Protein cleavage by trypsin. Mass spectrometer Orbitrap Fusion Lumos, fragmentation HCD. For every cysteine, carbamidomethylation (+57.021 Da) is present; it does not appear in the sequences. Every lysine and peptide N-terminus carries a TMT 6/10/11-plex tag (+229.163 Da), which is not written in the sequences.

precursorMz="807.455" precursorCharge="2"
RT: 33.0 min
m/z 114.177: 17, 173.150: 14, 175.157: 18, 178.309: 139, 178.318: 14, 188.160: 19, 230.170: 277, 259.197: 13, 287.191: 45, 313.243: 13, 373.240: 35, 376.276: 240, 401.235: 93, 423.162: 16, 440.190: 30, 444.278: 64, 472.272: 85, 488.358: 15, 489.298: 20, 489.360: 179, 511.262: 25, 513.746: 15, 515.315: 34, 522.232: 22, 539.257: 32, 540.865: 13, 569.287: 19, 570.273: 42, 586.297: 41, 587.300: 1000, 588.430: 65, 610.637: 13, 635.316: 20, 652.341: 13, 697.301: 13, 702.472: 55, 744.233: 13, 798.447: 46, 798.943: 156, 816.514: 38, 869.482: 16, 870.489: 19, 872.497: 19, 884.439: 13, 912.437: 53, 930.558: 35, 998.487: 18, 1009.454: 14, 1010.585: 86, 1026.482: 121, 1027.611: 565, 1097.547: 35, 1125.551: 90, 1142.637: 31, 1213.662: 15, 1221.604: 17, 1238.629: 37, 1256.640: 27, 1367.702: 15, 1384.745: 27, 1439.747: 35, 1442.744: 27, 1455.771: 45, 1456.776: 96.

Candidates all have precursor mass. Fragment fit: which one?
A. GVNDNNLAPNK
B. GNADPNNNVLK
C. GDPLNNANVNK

Best fit: B
Matched b and y ions stand at 3 for A, 16 for B and 3 for C.

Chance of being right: 0.99
Annotated peaks: 230.170 whole tag; 259.197 a1; 287.191 b1; 373.240 a2; 376.276 y1; 401.235 b2; 440.190 int PNNN; 444.278 a3; 472.272 b3; 489.360 y2; 539.257 int PNNNV; 569.287 b4-H2O; 570.273 b4-NH3; 587.300 b4; 588.430 y3; 652.341 int PNNNVL; 702.472 y4; 798.447 precursor-H2O(2+); 798.943 precursor-NH3(2+); 816.514 y5; 884.439 a7; 912.437 b7; 930.558 y6; 998.487 a8; 1009.454 b8-NH3; 1010.585 y7-NH3; 1026.482 b8; 1027.611 y7; 1125.551 b9; 1142.637 y8; 1221.604 b10-NH3; 1238.629 b10